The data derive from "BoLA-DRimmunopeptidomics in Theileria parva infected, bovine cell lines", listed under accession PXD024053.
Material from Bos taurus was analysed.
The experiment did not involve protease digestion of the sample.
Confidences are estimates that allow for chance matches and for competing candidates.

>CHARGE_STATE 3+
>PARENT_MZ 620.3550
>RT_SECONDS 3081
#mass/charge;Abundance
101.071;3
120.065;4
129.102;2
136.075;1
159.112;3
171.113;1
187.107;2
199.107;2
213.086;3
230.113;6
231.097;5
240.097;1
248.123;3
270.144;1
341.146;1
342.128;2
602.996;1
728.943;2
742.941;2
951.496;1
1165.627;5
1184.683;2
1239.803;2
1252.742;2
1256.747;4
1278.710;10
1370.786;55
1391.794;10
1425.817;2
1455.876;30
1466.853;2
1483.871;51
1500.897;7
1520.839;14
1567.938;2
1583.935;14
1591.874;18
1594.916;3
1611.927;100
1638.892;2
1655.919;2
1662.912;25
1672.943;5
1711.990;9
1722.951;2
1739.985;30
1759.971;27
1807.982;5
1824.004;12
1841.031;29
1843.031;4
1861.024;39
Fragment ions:
y1	120.065
y2	248.123
y14	1672.943
b2	187.107
b11	1256.747
b12	1370.786
b13	1483.871
b14	1611.927
b15	1739.985
y2-18	230.113
y2-17	231.097
y14-17	1655.919
b3-18	270.144
b13-17	1466.853
b15-17	1722.951
a2	159.112
a13	1455.876
a14	1583.935
a15	1711.990
immonium Q	101.071
Rank 1: SVTIFRSRPVINIQQT, fairly confident, 90%
Modified residues: none
Molecular formula: C82H139N25O24
Calculated mass: 1858.0425 Da
Mass error: +0.4 ppm
Bonds covered: 6 of 15
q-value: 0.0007
Protein match: Integrin alpha-6 (ITGA6, E1BFQ6)
Residues: 497-512
Stretches of unproven order: S1-V2, T3-I11
Probable co-eluting peptide: TPAAEILLTPAREERPP [z=3] - b2 199.107, y8 951.496, y10 1165.627, y11 1278.710, y12 1391.794, y13 1520.839, y14 1591.874, y15 1662.912, y16 1759.971